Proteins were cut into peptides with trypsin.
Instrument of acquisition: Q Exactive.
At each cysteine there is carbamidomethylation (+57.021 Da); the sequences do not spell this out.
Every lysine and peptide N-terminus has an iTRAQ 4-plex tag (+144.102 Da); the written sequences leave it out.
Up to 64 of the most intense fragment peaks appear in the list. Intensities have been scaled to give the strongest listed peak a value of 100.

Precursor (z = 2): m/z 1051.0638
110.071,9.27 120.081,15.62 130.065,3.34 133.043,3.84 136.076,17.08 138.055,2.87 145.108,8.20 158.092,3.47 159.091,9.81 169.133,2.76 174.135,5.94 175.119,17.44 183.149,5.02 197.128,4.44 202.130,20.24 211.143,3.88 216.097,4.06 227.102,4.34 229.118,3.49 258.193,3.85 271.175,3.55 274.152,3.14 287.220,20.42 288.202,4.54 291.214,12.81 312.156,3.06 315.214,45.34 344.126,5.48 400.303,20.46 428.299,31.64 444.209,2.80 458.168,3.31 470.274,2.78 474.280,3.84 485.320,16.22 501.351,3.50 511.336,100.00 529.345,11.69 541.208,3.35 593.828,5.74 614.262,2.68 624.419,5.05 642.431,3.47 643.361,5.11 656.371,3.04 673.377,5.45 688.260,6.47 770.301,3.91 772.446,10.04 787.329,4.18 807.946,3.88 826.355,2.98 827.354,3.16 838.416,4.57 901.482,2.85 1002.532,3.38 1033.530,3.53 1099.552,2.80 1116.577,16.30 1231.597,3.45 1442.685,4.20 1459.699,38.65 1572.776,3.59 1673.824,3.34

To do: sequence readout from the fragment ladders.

With m/z 1051.0638 and charge 2+, the precursor has a neutral mass of 2100.113 Da.

y ions: C-terminus first, starting mass water plus a proton (19.018):
y1 175.119: +156.101 = R
y2 288.202: +113.083 = L/I
y3 474.280: +186.078 = W
y5 673.377: +199.097 = a gap, perhaps A + Q
y6 772.446: +99.069 = V
y7 901.482: +129.036 = E
y8 1002.532: +101.050 = T
y9 1116.577: +114.045 = N
y10 1231.597: +115.020 = D
y12 1459.699: +228.102 = a gap, perhaps D + L/I, or E + V, or M + P, or N + N
y13 1572.776: +113.077 = L/I
y14 1673.824: +101.048 = T
Last y ion to whole peptide (MH+): 427.30 = a stretch that the mass alone does not identify

Series: b; read from: N-terminus; start: a proton (1.007):
b1 202.130: +201.123 = G with the terminal +144.10
b2 315.214: +113.084 = L/I
b3 428.299: +113.085 = L/I
b4 529.345: +101.046 = T
b5 642.431: +113.086 = L/I

Partial sequence: GLLTL[228.102]DNTEV[199.097]WLR. L stands for leucine or isoleucine, which have the same mass.

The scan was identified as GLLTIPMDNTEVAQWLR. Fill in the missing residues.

228.102 = PM (calculated 228.093)
199.097 = AQ (calculated 199.096)
The whole peptide comes to 2100.116 Da, against 2100.113 measured.

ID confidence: 0.99
Explained peaks: 145.108 [cleaved tag], 158.092 [y1-17], 159.091 [immonium W], 174.135 [a1], 175.119 [y1], 183.149 [internal IP-28], 202.130 [b1], 211.143 [internal IP], 216.097 [internal NT], 229.118 [internal EV], 271.175 [y2-17], 287.220 [a2], 288.202 [y2], 315.214 [b2], 344.126 [internal PMD], 400.303 [a3], 428.299 [b3], 444.209 [internal NTEV], 458.168 [internal PMDN], 474.280 [y3], 501.351 [a4], 511.336 [b4-18], 529.345 [b4], 624.419 [b5-18], 642.431 [b5], 673.377 [y5], 688.260 [internal PMDNTE], 772.446 [y6], 901.482 [y7], 1002.532 [y8], 1099.552 [y9-17], 1116.577 [y9], 1231.597 [y10], 1442.685 [y12-17], 1459.699 [y12], 1572.776 [y13], 1673.824 [y14]